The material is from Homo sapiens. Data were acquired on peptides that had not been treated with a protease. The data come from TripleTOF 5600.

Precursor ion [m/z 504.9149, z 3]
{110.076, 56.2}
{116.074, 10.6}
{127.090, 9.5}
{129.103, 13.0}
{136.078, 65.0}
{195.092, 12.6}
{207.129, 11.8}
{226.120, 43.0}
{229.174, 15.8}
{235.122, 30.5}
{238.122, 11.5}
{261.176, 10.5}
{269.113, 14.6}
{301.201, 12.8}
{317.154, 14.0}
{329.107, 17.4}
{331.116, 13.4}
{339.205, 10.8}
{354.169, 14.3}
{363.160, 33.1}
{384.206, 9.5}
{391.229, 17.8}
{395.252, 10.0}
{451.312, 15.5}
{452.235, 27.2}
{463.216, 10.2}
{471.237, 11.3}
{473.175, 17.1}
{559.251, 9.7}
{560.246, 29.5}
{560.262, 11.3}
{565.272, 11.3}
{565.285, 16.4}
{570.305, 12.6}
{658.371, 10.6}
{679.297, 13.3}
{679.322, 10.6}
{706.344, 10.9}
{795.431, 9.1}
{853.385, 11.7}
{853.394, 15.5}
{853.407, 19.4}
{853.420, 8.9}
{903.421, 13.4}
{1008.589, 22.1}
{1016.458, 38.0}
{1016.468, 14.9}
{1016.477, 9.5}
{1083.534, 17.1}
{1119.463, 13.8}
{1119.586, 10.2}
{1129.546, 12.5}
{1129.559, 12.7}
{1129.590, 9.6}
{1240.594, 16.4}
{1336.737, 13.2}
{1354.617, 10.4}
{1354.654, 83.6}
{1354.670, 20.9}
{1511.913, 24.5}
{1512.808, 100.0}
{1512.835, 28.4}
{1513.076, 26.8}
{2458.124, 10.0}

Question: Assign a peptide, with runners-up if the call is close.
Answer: TGPQLYGVHPHGSY (high, 99%)

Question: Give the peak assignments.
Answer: immonium Y (136.08), y2 (269.11), internal PQL (339.21), y13+++ (471.24), y5 (560.25), y10++ (565.27), y6-H2O (679.30), y13++ (706.34), y8 (853.39), y9 (1016.46), y10 (1129.55), y12 (1354.65)